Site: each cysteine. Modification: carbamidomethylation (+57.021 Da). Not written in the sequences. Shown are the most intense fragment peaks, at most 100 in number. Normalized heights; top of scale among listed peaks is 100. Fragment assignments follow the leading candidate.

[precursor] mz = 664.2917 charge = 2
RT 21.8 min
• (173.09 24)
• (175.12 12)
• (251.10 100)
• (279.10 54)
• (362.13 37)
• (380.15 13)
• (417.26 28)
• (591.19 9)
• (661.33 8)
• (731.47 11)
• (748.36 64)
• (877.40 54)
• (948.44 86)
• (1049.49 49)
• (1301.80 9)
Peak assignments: 251.10 a2+ | 948.44 y7+ | 748.36 y5+ | 877.40 y6+ | 279.10 b2+ | 1049.49 y8+ | 362.13 b3-H2O+ | 417.26 y2+ | 173.09 int TA | 380.15 b3+ | 175.12 y1+ | 661.33 y4+
Interpretation: DYTAESDEK(gg)R
How sure: 99%
Close rivals: none
Molecular formula: C53H82N16O24
Precursor mass error: +0.0 ppm
Bond coverage: 7 of 9
From protein: Protein Aster-B (Gramd1b, Q80TI0)
Residues: 725-734
Order not shown by the fragments: D1-Y2, D7-E8

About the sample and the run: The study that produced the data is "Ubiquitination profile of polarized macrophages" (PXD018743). organism=Mus musculus. Urea lysis, DTT reduction, iodoacetamide alkylation, trypsin digestion, C18 desalting, K-ε-GG antibody enrichment (PTMScan); nanoLC on 30 cm C18 column, Q Exactive Plus data-dependent top 10, positive mode. Sample details: material: macrophages; treatment: lipopolysaccharide; extract: K-ε-GG ubiquitin remnant peptide enrichment. Protease: trypsin. Fragmentation method: HCD.